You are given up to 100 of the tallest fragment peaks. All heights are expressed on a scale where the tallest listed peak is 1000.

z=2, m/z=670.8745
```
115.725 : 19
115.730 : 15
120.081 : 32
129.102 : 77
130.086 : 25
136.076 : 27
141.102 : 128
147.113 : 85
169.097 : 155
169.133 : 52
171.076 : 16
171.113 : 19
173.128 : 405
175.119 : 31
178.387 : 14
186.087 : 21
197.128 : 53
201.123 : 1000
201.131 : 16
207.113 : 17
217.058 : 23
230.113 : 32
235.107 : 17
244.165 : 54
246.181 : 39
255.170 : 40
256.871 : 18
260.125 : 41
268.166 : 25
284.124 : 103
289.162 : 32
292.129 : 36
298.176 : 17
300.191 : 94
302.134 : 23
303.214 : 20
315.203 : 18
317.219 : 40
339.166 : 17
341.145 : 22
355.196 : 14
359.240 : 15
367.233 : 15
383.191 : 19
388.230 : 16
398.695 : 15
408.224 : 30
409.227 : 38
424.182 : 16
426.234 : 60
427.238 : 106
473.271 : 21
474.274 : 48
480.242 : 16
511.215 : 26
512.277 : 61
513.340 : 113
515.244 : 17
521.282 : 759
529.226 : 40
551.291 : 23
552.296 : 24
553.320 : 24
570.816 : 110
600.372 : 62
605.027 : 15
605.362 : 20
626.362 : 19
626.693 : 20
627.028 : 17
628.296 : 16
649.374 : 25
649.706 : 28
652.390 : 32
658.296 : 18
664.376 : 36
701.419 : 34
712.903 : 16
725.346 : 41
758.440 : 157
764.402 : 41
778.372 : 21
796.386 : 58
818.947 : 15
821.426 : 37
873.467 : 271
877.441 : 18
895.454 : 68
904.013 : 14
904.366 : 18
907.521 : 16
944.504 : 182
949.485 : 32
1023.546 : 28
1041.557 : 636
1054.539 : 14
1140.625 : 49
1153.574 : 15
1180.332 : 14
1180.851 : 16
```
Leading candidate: TVVPAN[Deamidated]GTSPVAVK
ID confidence: 99%
Molecular formula: C59H101N15O20; Calculated monoisotopic mass: 1339.7347 Da; Bonds covered: 11 of 13; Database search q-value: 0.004; Source protein: Allergen (A0A0F7SFI8); Species: Phaffia rhodozyma; Precursor neutral mass: 1339.734 Da
Peak identities: 147.113: y1, 246.181: y2, 317.219: y3, 513.340: y5, 600.372: y6, 701.419: y7, 758.440: y8, 873.467: y9, 944.504: y10, 1041.557: y11, 521.282: y11^2+, 1140.625: y12, 570.816: y12^2+, 201.123: b2, 300.191: b3, 129.102: y1-H2O, 130.086: y1-NH3, 1023.546: y11-H2O, 512.277: y11-H2O^2+, 173.128: a2, 141.102: int. PA-CO, 169.097: int. PA, 169.133: int. VP-CO, 171.113: int. VA, 197.128: int. VP, 268.166: int. VPA, 284.124: int. PAN[Deamidated], 341.145: int. PAN[Deamidated]G, 355.196: int. SPVA, 367.233: int. VVPA, 383.191: int. VPAN[Deamidated], 529.226: int. PAN[Deamidated]GTS

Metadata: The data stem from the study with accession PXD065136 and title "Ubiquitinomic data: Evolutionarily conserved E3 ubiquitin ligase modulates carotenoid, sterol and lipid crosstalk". Species: Phaffia rhodozyma. Sample conditions: strain: CBS 6938; genotype: wild type; material: cells; time: 12 h culture; extract: K-ε-GG ubiquitin remnant peptide enrichment. Digestion of the proteins employed trypsin. Which instrument and fragmentation? Q Exactive HF-X and HCD.